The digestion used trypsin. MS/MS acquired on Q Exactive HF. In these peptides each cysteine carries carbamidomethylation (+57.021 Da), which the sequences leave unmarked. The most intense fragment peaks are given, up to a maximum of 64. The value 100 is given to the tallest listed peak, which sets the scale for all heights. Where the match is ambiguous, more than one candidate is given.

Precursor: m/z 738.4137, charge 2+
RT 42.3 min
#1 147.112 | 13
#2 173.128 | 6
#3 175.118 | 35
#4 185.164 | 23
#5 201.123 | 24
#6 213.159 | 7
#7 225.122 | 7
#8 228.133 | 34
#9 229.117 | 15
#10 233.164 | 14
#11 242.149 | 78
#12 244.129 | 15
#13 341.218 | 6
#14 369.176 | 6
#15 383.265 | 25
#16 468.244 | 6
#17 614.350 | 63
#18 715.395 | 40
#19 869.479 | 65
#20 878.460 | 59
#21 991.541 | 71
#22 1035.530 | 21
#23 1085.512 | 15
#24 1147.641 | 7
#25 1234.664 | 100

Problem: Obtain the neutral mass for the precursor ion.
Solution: 1474.813 Da [(m/z − 1.00728) × 2].

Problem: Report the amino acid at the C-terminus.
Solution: Lysine, i.e. K.

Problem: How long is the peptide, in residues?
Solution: 14 residues.

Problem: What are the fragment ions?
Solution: 147.112 (y1), 614.350 (y6), 715.395 (y7), 878.460 (y8), 991.541 (y9), 1147.641 (y11), 1234.664 (y12), 242.149 (b2), 225.122 (b2-NH3), 369.176 (b4-NH3), 468.244 (b5-NH3), 185.164 (internal-VL-CO), 213.159 (internal-VL), 244.129 (internal-SGV)

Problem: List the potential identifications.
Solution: IQSGVLYTPAEAVK [0.90]